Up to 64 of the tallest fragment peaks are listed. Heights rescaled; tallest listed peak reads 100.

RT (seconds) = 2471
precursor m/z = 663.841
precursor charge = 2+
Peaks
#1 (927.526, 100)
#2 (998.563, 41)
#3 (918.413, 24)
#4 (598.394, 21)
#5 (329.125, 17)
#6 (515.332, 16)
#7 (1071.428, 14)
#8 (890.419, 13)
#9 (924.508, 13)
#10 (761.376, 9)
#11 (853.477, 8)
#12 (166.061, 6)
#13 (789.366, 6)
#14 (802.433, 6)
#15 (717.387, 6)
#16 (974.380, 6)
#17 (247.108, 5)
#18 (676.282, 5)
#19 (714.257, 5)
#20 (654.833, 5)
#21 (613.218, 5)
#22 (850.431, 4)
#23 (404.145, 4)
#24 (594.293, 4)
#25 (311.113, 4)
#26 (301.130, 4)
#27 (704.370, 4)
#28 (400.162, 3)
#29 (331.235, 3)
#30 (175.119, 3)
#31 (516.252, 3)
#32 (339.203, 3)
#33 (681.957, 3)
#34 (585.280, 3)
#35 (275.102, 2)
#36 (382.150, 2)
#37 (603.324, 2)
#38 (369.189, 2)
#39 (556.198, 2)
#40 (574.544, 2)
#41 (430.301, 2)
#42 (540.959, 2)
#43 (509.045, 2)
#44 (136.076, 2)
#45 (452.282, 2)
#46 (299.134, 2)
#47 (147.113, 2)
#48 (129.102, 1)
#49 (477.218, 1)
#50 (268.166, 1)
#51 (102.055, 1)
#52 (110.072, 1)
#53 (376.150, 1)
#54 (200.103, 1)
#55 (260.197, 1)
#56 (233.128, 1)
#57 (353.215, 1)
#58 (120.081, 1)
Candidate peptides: {"[Formyl]-HYAPLSDGGILR": "85%"}
Mods: formylation on the N-terminus; Molecular formula: C59H91N17O18; Calculated monoisotopic mass: 1325.6728 Da; Bond coverage: 6 of 11; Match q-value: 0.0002; Protein: Peptidase M20 dimerisation domain-containing protein (CHLRE_12g508500v5, A8IKB4); Protein positions: 466-477; Species: Chlamydomonas reinhardtii; Observed mass: 1325.667 Da; Stretches of unproven order: P4-L5, S6-D7, G8-L11
Ion assignments:
y9 927.526
y10 998.563
b2 329.125
y5 515.332
b1 166.061
y7 717.387
parent-H2O²⁺ 654.833
b2-H2O 311.113
a2 301.130
b3 400.162
y1 175.119
b3-H2O 382.150
imm Y 136.076
imm H 110.072

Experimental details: Sampled organism(s): Chlamydomonas reinhardtii. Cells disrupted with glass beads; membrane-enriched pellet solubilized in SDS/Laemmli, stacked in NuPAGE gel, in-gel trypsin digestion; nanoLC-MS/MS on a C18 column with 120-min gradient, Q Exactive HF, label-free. Experimental condition: material: cells, membrane-enriched pellet; treatment: UV-B; time: 16 h; medium: High Salt Medium. Cleavage enzyme: trypsin. Spectrometer: Q Exactive HF.